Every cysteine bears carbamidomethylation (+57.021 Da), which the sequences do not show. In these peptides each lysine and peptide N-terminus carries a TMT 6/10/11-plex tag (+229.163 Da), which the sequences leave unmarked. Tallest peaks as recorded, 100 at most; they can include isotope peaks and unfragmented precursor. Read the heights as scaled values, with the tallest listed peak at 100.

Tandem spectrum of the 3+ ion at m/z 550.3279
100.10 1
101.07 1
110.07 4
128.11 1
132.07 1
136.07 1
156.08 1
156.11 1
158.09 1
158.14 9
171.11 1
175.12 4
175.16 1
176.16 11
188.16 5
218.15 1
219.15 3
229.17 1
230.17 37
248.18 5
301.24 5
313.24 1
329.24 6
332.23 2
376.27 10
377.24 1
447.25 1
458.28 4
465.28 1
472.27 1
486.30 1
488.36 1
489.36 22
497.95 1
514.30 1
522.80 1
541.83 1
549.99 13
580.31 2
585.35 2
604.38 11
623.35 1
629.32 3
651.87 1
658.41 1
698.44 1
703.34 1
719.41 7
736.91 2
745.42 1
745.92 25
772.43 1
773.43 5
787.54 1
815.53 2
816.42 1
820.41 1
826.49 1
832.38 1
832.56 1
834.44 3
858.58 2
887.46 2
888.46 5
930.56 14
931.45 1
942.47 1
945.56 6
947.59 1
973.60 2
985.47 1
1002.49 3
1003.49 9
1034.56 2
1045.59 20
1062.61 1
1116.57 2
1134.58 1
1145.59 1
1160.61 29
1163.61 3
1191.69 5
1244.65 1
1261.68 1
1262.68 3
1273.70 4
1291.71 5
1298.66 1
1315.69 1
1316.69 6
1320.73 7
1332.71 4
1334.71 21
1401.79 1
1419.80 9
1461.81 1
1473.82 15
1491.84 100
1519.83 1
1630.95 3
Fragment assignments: 230.17: tag ion, 301.24: a1, 329.24: b1, 376.27: y1, 458.28: b2, 489.36: y2, 514.30: b5-H2O²⁺, 604.38: y3, 651.87: y7-H2O²⁺, 703.34: int(KDDD), 719.41: y4, 787.54: a3, 815.53: b3, 816.42: y5-H2O, 834.44: y5, 930.56: b4, 1045.59: b5, 1160.61: b6, 1191.69: y6, 1273.70: b7, 1320.73: y7
Call: VEKDDDLK (prob. 0.99)
Modifications: only the fixed ones | Cleavages seen: 7 of 7 | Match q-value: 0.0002 | Precursor neutral mass: 1647.962 Da

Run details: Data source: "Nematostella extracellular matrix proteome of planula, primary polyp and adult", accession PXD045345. This sample is of Nematostella vectensis origin. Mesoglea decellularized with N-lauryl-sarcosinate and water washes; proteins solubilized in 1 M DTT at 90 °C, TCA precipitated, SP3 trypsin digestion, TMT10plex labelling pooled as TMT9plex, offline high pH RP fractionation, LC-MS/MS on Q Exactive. Conditions of this sample: material: decellularized mesoglea (extracellular matrix). Digestion was done with trypsin. Instrument of acquisition: Q Exactive.